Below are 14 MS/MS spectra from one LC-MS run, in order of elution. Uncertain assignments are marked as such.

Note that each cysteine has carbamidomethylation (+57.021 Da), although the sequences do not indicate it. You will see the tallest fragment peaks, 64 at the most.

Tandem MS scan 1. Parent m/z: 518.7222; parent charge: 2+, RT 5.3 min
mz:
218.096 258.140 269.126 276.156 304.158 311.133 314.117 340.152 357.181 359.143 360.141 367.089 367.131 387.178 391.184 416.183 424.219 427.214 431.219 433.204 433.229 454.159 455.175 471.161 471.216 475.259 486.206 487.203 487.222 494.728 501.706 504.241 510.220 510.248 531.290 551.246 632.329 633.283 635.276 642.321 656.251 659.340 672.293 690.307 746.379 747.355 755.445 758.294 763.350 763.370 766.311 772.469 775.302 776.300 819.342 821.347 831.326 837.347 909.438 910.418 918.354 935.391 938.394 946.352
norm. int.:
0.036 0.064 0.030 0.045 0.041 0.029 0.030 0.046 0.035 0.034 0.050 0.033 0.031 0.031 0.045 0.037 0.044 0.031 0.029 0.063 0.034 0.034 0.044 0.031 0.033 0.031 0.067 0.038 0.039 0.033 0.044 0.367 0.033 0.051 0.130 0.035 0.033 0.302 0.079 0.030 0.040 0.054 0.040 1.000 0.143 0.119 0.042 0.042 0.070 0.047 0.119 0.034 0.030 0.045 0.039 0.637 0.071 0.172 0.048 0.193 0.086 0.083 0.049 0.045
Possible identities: no reliable match

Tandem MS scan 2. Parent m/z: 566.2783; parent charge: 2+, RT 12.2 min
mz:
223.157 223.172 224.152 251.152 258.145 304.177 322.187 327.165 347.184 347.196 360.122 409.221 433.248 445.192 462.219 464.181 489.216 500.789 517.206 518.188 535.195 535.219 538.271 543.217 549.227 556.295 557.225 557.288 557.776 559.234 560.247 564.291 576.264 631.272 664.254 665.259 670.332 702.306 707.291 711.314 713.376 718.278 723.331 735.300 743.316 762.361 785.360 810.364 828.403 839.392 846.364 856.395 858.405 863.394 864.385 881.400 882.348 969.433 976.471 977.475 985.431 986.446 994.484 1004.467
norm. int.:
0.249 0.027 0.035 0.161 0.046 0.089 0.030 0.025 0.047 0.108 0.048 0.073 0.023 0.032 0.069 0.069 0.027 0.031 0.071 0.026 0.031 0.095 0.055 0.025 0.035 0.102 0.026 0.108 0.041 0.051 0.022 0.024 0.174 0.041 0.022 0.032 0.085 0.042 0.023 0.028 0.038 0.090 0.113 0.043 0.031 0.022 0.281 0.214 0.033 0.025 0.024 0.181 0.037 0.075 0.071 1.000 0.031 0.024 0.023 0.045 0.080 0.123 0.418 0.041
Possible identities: no peptide assigned

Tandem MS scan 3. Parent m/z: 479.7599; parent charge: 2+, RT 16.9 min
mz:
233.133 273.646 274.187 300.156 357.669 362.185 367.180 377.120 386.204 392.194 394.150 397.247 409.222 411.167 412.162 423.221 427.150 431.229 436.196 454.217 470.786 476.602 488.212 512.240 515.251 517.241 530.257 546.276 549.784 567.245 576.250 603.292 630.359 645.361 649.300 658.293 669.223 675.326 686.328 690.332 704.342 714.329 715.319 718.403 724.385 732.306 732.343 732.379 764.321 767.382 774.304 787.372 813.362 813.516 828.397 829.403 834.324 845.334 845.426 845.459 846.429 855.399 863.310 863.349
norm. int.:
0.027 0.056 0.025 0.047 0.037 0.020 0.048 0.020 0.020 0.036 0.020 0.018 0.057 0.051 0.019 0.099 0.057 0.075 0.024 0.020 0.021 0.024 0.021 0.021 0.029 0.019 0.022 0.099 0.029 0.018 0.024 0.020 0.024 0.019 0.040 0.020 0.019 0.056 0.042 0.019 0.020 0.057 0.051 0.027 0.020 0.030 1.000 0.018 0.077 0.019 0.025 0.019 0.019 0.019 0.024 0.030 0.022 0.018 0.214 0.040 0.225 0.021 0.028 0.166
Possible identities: {"IIGEHSFR": 0.90}
Share of listed intensity explained: 60%; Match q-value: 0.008; Residues the ladder does not order: S6-R8
Explained peaks: y6 732.343; y7 13C 846.429; y7 845.426; y4 546.276; y7++ 423.221; y3 409.222; y6-H2O 714.329; y4++ 273.646; y5 675.326; y6-NH3 715.319; internal GEHS 411.167; internal IGE 300.156; y6-H2O++ 357.669; y3-NH3 392.194; y7-NH3 828.397; y5-NH3 658.293

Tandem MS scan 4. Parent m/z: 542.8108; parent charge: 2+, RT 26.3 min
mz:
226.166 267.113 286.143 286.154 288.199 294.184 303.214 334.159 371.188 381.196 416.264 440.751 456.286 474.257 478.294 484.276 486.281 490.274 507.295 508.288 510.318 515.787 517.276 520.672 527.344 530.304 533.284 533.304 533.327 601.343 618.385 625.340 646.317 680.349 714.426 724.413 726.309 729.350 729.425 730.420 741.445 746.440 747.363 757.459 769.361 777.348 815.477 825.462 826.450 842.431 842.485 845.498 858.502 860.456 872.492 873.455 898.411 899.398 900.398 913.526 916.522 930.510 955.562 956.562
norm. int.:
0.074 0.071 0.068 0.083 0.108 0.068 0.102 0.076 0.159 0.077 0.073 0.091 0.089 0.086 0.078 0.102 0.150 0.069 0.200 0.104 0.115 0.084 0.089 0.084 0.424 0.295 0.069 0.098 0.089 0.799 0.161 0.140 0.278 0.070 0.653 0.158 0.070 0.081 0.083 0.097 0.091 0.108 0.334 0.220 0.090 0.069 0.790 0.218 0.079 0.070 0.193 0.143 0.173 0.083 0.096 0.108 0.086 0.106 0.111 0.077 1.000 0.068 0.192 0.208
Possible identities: unknown

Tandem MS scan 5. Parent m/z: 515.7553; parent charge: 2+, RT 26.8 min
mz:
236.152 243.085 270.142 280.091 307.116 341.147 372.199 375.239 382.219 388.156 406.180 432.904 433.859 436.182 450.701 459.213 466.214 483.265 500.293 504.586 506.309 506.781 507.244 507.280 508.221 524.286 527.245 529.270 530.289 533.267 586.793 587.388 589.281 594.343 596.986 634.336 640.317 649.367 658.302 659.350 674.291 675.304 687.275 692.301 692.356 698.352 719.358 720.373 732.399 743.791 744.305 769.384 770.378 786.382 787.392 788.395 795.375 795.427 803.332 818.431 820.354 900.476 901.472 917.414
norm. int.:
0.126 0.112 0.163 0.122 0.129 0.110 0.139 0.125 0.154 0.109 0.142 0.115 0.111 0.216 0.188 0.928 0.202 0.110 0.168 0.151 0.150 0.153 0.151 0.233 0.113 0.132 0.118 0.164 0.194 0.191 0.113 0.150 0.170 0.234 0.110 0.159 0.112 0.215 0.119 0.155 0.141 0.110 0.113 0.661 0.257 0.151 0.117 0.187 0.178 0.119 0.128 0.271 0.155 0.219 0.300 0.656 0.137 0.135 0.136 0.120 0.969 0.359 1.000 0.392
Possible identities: unidentified

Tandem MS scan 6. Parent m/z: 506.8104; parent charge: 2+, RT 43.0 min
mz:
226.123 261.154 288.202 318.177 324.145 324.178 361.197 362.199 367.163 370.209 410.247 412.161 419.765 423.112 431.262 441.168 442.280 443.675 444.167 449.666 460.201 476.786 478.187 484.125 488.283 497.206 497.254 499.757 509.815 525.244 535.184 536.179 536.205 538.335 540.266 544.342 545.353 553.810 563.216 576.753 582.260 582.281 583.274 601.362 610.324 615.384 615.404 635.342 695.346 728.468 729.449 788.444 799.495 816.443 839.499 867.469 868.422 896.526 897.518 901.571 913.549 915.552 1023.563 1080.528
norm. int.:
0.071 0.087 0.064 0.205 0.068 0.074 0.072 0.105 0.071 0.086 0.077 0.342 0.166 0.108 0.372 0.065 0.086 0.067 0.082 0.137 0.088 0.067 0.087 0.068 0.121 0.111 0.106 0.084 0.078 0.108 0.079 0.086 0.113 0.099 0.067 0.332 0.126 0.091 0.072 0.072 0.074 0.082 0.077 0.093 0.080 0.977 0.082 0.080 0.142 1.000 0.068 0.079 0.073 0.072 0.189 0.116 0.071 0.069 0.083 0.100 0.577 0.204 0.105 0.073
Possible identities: {"VGQLALLGGGK": 0.99}
Share of listed intensity explained: 43%; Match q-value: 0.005; Residues the ladder does not order: G2-Q3, G9-K11
Explained peaks: y8 728.468; y7 615.384; y10 913.549; y5 431.262; y6 544.342; y4 318.177; y9-NH3 839.499; y3 261.154; internal GQLA 370.209; y10-NH3 896.526

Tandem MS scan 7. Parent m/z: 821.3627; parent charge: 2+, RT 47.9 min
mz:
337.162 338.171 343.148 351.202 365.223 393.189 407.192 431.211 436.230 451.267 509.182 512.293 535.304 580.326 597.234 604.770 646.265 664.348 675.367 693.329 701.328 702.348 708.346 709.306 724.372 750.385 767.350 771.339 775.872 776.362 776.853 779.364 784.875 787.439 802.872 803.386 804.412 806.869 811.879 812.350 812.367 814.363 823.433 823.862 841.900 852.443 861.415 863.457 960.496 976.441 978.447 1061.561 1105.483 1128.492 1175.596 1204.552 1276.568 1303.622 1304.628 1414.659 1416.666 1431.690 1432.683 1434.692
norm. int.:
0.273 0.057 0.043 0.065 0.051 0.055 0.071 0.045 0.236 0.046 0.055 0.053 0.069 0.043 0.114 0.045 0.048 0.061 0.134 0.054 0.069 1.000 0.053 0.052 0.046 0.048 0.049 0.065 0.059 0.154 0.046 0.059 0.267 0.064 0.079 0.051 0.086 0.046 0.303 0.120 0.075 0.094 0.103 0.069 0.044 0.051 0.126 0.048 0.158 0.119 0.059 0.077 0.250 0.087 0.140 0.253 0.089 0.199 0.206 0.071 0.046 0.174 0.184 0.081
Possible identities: unidentified
Several fragments fit a peptide of similar m/z: AHQVVEDGYEFFAK/2 at m/z 820.39, with b3 337.162; b4 436.230; b7 779.364; y7 861.415; y8 976.441; y9 1105.483; b10 1128.492; y10 1204.552; y11 1303.622

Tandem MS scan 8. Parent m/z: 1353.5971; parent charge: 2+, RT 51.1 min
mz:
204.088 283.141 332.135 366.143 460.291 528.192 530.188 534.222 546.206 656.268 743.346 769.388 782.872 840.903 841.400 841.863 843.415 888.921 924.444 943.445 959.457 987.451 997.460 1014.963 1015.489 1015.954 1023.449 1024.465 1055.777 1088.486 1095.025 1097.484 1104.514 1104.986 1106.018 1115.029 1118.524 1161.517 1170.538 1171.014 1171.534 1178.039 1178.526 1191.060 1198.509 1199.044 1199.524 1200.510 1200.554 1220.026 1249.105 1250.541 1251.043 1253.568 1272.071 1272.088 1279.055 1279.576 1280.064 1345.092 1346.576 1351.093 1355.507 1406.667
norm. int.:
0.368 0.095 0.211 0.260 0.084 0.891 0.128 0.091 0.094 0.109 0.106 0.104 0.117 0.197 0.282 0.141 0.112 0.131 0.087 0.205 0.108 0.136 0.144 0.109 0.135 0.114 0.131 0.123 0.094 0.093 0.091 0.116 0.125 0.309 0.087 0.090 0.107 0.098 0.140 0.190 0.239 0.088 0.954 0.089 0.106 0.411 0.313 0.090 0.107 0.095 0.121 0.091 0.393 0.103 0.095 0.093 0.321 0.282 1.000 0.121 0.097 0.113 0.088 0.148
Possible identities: unassigned

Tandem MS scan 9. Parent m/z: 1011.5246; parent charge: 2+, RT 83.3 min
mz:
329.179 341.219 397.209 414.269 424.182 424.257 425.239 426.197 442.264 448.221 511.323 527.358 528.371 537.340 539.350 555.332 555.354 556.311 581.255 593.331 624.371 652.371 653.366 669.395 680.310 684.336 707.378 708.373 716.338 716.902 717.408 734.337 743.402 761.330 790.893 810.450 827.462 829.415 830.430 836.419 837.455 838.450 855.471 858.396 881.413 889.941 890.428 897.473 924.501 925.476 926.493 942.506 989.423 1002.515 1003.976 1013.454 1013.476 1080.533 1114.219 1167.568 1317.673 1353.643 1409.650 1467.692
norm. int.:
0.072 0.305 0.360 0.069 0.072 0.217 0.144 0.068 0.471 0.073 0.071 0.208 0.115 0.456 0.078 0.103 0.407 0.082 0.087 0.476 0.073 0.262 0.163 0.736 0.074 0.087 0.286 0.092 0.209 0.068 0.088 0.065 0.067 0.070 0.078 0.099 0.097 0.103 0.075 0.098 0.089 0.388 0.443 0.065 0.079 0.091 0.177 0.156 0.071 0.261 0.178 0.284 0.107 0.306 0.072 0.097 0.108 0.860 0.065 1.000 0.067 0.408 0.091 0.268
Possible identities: unidentified

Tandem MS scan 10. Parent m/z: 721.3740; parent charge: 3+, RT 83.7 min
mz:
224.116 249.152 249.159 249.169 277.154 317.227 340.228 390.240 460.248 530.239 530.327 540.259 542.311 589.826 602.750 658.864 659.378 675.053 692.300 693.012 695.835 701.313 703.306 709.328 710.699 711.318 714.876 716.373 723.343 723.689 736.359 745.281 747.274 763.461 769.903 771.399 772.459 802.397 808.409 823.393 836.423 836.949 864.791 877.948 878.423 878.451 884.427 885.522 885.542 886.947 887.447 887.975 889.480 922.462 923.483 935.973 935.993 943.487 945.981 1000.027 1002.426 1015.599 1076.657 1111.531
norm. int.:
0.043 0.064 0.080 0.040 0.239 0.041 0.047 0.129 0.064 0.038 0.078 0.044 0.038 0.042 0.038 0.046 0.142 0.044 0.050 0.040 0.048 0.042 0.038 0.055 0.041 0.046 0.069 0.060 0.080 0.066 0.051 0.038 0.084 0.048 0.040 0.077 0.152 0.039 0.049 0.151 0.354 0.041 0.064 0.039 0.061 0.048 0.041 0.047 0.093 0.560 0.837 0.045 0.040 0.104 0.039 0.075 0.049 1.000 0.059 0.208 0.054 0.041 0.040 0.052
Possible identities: none found

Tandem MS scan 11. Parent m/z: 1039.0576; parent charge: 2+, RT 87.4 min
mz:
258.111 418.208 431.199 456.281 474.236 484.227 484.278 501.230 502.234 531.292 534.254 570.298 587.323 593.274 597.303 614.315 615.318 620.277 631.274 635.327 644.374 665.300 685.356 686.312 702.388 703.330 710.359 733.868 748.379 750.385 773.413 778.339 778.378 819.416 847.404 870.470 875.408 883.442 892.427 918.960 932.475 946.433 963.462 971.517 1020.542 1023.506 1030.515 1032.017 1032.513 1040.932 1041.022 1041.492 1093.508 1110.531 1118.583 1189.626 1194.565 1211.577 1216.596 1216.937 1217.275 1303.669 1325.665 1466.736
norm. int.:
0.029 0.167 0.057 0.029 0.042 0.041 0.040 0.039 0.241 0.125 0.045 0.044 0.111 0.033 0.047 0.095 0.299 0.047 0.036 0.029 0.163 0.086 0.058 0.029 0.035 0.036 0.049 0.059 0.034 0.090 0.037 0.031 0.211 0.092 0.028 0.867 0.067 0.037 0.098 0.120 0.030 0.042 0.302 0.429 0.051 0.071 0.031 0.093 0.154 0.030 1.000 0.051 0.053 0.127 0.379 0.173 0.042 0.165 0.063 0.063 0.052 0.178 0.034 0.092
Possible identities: no confident match
Several fragments fit a peptide of similar m/z: DVSGAALATCLSIACAIGATR/2 at m/z 1039.52, with b6 501.230; b7 614.315; b8 685.356; y7 748.379; y8 819.416; b10 946.433

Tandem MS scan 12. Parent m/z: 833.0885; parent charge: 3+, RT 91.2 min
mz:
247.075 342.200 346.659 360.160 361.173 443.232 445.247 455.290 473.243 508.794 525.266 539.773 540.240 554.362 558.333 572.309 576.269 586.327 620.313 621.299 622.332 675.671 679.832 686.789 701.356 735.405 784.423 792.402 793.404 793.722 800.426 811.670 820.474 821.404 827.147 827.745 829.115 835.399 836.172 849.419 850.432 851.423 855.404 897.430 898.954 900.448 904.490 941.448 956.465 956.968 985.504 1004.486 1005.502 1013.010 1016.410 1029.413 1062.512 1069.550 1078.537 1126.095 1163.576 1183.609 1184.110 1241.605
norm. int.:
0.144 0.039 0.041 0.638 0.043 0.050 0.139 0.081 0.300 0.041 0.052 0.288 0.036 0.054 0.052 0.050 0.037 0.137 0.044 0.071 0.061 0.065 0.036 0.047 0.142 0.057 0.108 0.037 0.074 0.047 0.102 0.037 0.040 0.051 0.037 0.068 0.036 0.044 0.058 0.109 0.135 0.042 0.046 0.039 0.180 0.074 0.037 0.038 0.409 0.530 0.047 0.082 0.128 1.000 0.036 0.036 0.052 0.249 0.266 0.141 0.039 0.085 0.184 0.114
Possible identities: unidentified

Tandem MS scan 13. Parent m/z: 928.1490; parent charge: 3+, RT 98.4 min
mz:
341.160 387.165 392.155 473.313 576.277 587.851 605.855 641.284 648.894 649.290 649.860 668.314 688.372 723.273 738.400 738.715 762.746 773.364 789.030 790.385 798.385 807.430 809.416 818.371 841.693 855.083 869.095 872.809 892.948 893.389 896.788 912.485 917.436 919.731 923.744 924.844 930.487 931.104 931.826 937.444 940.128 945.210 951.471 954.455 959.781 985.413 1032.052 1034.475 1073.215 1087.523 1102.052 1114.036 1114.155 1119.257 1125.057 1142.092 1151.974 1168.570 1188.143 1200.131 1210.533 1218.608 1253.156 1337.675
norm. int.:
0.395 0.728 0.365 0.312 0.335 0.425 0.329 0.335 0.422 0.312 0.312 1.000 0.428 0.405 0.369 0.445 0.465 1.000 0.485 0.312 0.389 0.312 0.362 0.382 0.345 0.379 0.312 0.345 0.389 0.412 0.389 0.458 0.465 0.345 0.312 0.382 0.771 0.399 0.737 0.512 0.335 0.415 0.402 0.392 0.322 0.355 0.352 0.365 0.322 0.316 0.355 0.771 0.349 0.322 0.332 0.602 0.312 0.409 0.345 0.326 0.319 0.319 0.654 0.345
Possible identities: unassigned

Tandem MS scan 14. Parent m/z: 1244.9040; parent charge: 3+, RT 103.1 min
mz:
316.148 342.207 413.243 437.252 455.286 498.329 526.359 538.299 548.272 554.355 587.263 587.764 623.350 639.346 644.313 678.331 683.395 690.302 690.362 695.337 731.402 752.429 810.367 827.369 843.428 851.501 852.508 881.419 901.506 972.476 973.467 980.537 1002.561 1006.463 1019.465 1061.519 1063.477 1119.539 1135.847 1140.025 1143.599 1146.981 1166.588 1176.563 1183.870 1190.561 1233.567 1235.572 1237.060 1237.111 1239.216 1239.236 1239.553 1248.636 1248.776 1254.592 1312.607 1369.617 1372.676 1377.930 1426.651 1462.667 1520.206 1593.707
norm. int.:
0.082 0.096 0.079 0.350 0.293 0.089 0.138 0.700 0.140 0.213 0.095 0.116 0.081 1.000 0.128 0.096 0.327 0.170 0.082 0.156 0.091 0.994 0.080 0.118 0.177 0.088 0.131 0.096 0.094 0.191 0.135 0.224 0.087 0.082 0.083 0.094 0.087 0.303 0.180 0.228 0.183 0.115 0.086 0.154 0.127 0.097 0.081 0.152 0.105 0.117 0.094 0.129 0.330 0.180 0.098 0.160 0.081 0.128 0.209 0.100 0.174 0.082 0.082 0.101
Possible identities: none found

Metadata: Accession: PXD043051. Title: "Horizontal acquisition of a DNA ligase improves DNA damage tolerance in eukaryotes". Source species: Adineta vaga. Conditions of this sample: material: whole animal soluble protein extract. Protease for the digest: trypsin. The data come from timsTOF Pro.